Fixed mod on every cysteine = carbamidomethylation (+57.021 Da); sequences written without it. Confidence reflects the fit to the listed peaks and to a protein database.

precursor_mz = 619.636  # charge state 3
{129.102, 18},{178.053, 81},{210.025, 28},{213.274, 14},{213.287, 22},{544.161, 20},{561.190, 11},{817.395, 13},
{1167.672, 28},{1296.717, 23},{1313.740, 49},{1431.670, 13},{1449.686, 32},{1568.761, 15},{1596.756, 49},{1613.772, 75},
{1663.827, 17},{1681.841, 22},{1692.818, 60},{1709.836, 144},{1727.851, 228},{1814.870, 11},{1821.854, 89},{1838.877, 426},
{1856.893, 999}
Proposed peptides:
* KDRQNRLGAKEDFLE plus a calcium ion in place of two protons (+37.947 Da), site not determined (confidence 0.40)
Peak assignments: y4 at 561.190; b10 at 1167.672; b11 at 1296.717; b12-H2O at 1431.670; b12 at 1449.686; a13 at 1568.761; b13 at 1596.756; y13 at 1613.772; a14 at 1681.841; b14-NH3 at 1692.818; b14 at 1709.836; precursor at 1856.893

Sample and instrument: The sample was prepared from Homo sapiens. Digestion of the proteins employed Glu-C. These spectra were measured on Q Exactive. Note that fragments of known charge are reported as if singly charged.